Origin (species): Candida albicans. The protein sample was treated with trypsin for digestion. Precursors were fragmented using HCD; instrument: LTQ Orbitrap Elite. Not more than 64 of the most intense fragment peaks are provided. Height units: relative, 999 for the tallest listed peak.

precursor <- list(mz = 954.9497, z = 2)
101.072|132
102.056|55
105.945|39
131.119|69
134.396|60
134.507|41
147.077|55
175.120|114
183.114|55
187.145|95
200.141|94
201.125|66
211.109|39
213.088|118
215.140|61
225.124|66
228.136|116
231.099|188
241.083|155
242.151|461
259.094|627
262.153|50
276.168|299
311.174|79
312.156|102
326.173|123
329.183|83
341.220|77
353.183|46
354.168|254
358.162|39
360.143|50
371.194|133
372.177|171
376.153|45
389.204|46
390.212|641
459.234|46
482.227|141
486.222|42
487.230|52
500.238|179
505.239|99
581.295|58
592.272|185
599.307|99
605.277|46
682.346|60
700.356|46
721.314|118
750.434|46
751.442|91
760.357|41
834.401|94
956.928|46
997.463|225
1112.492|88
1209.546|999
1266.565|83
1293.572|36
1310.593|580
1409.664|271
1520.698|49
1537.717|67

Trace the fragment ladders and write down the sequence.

Charge 2+ and m/z 954.9497 put the neutral mass of the precursor at 1907.885 Da.

Reading the y ions from the C-terminus, with water plus a proton (19.018) as the start:
y1 175.120: +156.102 = R
y2 276.168: +101.048 = T
y3 390.212: +114.044 = N
y4 505.239: +115.027 = possibly D
y5 592.272: +87.033 = S
y6 721.314: +129.042 = E
y7 834.401: +113.087 = L/I
y8 997.463: +163.062 = Y
y9 1112.492: +115.029 = D
y10 1209.546: +97.054 = P
y11 1310.593: +101.047 = T
y12 1409.664: +99.071 = V
y13 1537.717: +128.053 = Q
Remaining mass between the last y ion and MH+: 371.18 = an open gap

In the b series, reading runs from the N-terminus and begins at a proton (1.007):
b2 259.094: +258.087 = possibly E + E
b3 372.177: +113.083 = L/I
b4 500.238: +128.061 = Q
b5 599.307: +99.069 = V
b6 700.356: +101.049 = T

These singly charged ions give only part of the sequence: [gap 258.087]LQVTPDYLES[gap 115.027]NTR. L = Leu or Ile.

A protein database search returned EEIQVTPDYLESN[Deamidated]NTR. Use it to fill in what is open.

EE weighs 258.085, for the gap of 258.087.
N[Deamidated] weighs 115.027, for the gap of 115.027.
The peptide's calculated mass is 1907.875 Da.

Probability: 90%
Lower-ranked matches: EEIQVTPDYLESNN[Deamidated]TR (prob. 5%)
Fragment annotation (first sequence): imm(Q) (101.07), a1 (102.06), y1 (175.12), internal VT-H2O (183.11), internal QV-CO (200.14), internal VT (201.13), internal PD (213.09), internal QV (228.14), a2 (231.10), b2-H2O (241.08), internal IQ (242.15), b2 (259.09), y2 (276.17), internal QVT-H2O (311.17), internal QVT (329.18), internal IQV (341.22), internal EIQ-H2O (353.18), b3-H2O (354.17), internal EIQ (371.19), b3 (372.18), internal PDY (376.15), y3 (390.21), b4-H2O (482.23), y4-H2O (487.23), b4 (500.24), y4 (505.24), b5-H2O (581.30), y5 (592.27), b5 (599.31), y10 2+ (605.28), b6-H2O (682.35), b6 (700.36), y6 (721.31), y13-H2O 2+ (760.36), y7 (834.40), y8 (997.46), y9 (1112.49), y10 (1209.55), y11-NH3 (1293.57), y11 (1310.59), y12 (1409.66), y13-NH3 (1520.70), y13 (1537.72)